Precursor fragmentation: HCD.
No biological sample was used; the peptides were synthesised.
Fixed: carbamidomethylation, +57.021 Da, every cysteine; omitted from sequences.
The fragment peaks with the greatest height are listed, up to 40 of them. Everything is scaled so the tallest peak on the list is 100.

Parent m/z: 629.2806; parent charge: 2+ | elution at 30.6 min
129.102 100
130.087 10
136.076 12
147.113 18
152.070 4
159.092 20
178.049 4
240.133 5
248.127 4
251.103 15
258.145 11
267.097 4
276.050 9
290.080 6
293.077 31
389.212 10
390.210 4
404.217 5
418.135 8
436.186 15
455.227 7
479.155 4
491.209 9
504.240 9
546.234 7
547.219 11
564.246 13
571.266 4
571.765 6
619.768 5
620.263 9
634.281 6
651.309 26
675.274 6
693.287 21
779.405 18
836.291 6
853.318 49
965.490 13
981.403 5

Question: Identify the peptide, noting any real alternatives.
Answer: LYKCEQCEK 99%

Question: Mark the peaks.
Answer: [(147.113, "y1"), (436.186, "y3"), (564.246, "y4"), (693.287, "y5"), (853.318, "y6"), (491.209, "y7^2"), (129.102, "y1-H2O"), (130.087, "y1-NH3"), (258.145, "y2-H2O"), (546.234, "y4-H2O"), (547.219, "y4-NH3"), (675.274, "y5-H2O"), (836.291, "y6-NH3"), (136.076, "imm(Y)")]

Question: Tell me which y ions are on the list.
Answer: y1, y3, y4, y5, y6 and y7.